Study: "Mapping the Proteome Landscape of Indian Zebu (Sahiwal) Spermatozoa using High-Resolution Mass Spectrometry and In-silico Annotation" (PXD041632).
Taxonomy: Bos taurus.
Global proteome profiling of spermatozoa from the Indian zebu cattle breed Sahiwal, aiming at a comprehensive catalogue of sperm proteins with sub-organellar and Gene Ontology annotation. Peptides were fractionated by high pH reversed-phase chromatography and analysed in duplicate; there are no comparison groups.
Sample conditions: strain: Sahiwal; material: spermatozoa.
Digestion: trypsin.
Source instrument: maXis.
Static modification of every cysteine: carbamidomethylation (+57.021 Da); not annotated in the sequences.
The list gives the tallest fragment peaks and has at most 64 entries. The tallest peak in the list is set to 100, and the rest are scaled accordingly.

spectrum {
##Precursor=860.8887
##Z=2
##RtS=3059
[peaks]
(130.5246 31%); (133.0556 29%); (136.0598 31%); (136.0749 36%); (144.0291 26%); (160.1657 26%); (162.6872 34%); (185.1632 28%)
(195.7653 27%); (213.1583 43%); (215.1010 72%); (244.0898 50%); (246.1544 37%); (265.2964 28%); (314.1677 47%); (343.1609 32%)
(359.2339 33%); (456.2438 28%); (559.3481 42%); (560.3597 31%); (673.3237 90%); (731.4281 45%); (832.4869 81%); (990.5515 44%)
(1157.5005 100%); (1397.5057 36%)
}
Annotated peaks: {"Imm-Y": 136.0749, "b2": 215.1010, "b3": 314.1677, "y5": 673.3237, "y10": 1157.5005}
Leading candidate: VDVYSPGDSQPQDWK
Confidence: fairly high
Theoretical neutral mass: 1719.7740 Da
Precursor error: -6.5 ppm
Bonds covered: 4 of 14
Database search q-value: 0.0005
Protein match: A-kinase anchor protein 3 (AKAP3, O77797)
Protein positions: 17-31
Measured neutral mass: 1719.763 Da